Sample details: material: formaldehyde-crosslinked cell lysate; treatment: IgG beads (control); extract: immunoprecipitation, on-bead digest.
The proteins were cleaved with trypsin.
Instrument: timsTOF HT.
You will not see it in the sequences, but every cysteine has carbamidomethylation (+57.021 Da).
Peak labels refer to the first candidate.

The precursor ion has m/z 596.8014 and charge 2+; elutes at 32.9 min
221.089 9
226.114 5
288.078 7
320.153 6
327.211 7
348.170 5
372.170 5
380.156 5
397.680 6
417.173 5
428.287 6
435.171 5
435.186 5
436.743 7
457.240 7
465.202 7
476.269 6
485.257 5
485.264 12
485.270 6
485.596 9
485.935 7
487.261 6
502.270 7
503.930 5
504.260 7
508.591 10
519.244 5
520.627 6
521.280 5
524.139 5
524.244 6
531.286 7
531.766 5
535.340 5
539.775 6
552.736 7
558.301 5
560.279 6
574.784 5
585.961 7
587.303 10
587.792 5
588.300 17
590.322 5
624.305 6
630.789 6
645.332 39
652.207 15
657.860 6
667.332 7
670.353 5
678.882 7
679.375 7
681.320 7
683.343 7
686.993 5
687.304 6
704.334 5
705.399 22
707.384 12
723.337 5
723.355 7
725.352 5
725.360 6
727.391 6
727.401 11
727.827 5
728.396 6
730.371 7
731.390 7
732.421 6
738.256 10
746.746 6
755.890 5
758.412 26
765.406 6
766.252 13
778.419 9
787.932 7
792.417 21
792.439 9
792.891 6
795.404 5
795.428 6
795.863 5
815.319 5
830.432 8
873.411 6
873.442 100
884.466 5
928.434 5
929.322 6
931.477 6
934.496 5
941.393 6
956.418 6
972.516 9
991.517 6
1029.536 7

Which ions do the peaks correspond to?
y4+	531.286
y5+	645.332
y6+	758.412
y7+	873.442
y8+	972.516
y9+	1029.536
b2+	221.089
b4+	435.186
b4-H2O+	417.173
precursor-H2O++	587.792

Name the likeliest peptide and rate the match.
YGVDLNEQVR
How sure: almost certain

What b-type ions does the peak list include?
b2 and b4.

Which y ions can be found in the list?
y4, y5, y6, y7, y8 and y9.